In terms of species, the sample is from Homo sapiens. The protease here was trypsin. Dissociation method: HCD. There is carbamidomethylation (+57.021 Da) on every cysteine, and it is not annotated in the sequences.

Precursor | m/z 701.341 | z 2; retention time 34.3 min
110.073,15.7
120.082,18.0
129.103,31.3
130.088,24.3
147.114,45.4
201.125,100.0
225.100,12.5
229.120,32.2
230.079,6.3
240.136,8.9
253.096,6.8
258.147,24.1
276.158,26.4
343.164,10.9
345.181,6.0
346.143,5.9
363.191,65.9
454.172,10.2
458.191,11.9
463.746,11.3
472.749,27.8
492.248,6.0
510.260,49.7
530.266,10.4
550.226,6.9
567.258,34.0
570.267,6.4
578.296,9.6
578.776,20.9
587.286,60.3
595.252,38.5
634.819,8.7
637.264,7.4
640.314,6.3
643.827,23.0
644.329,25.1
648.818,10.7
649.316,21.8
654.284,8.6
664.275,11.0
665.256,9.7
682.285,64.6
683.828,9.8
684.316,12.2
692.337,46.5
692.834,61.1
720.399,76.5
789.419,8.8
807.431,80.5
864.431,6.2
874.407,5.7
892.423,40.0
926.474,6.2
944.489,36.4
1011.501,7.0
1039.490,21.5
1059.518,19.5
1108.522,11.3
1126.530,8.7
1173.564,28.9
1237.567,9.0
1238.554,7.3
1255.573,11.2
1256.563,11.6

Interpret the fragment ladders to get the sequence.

With m/z 701.341 and charge 2+, the precursor has a neutral mass of 1400.667 Da.

Reading from the C-terminal end, the y series starts at water plus a proton (19.018):
y1 147.114: +128.096 = K
y2 276.158: +129.044 = E
y3 363.191: +87.033 = S
y4 510.260: +147.069 = F
y6 720.399: +210.139 = perhaps L/I + P (order unknown)
y7 807.431: +87.032 = S
y8 944.489: +137.058 = H
y9 1059.518: +115.029 = D
y10 1173.564: +114.046 = N
From the last y ion to the intact peptide (MH+): 228.11 = perhaps D + L/I, or E + V, or M + P (order unknown)

We read the b series from the N-terminus, starting from a proton (1.007):
b2 229.120: +228.113 = perhaps D + L/I, or E + V, or M + P (order unknown)
b3 343.164: +114.044 = N
b4 458.191: +115.027 = D
b5 595.252: +137.061 = H
b6 682.285: +87.033 = S
b8 892.423: +210.138 = perhaps L/I + P (order unknown)
b9 1039.490: +147.067 = F
b10 1126.530: +87.040 = S
b11 1255.573: +129.043 = E
Last b ion to whole peptide (MH+, less water): 128.09 = K

That gives [gap 228.113]NDHS[gap 210.138]FSEK; these steps do not settle the rest.

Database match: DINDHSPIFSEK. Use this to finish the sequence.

DI weighs 228.111, for the gap of 228.113.
PI weighs 210.137, for the gap of 210.138.
The whole peptide comes to 1400.657 Da, against 1400.667 measured.

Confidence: 0.99
What each peak is:
m/z 110.07: H immonium
m/z 120.08: F immonium
m/z 129.10: y1-H2O
m/z 130.09: y1-NH3
m/z 147.11: y1
m/z 201.13: a2
m/z 225.10: internal-HS
m/z 229.12: b2
m/z 230.08: internal-ND
m/z 253.10: internal-DH
m/z 258.15: y2-H2O
m/z 276.16: y2
m/z 343.16: b3
m/z 345.18: y3-H2O
m/z 363.19: y3
m/z 454.17: internal-NDHS
m/z 458.19: b4
m/z 463.75: y8-H2O++
m/z 472.75: y8++
m/z 492.25: y4-H2O
m/z 510.26: y4
m/z 530.27: y9++
m/z 567.26: a5
m/z 578.78: y10-NH3++
m/z 587.29: y10++
m/z 595.25: b5
m/z 634.82: y11-H2O++
m/z 643.83: y11++
m/z 644.33: y11++ iso1
m/z 664.28: b6-H2O
m/z 665.26: b6-NH3
m/z 682.29: b6
m/z 692.34: p-H2O++
m/z 692.83: p-NH3++
m/z 720.40: y6
m/z 789.42: y7-H2O
m/z 807.43: y7
m/z 864.43: a8
m/z 874.41: b8-H2O
m/z 892.42: b8
m/z 926.47: y8-H2O
m/z 944.49: y8
m/z 1011.50: a9
m/z 1039.49: b9
m/z 1059.52: y9
m/z 1108.52: b10-H2O
m/z 1126.53: b10
m/z 1173.56: y10
m/z 1237.57: b11-H2O
m/z 1255.57: b11